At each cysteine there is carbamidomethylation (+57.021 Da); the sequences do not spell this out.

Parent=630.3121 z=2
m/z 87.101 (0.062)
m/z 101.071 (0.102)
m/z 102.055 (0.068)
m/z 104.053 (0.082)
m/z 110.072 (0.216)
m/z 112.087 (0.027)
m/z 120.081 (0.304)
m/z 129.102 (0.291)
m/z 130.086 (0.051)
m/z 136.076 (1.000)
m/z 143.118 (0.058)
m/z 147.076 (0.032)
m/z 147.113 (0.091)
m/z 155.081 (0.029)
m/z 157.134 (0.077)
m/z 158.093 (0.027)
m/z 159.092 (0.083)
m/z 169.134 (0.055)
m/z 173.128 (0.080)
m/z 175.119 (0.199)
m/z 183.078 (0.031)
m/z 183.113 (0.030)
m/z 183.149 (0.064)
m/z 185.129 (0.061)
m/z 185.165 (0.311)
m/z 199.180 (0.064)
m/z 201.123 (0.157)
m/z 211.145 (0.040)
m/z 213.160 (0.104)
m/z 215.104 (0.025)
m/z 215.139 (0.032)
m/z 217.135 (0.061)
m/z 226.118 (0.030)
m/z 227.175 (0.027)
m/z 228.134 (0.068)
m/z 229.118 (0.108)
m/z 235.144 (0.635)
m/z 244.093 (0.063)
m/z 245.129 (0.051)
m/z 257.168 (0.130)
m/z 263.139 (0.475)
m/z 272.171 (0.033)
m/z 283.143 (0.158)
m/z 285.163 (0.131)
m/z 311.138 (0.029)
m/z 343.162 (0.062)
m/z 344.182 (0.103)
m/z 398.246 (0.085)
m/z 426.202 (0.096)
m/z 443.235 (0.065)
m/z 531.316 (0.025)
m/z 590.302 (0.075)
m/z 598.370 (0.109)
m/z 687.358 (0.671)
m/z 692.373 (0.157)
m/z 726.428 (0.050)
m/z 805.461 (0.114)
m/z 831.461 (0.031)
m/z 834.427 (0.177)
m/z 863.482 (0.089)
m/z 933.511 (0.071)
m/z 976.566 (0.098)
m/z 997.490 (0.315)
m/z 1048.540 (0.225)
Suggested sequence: YVYFPFGGGPR
Certainty: 99%
Elemental formula: C63H82N14O14; Error: -3.1 ppm; Explained intensity: 53%; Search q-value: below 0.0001; Precursor neutral mass: 1258.610 Da
Fragment assignments: 112.087 -> immonium R-17, 120.081 -> immonium F, 136.076 -> immonium Y, 155.081 -> internal-GP, 158.093 -> y1-17, 175.119 -> y1, 235.144 -> a2, 245.129 -> b2-18, 263.139 -> b2, 272.171 -> y2, 283.143 -> internal-YF-28, 311.138 -> internal-YF, 344.182 -> y7^2, 426.202 -> b3, 443.235 -> y5, 590.302 -> y6, 687.358 -> y7, 834.427 -> y8, 997.490 -> y9

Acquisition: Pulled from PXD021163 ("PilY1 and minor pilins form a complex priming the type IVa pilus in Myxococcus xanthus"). The sample under study is from Myxococcus xanthus DK 1622. Digestion: trypsin. MS instrument: Q Exactive.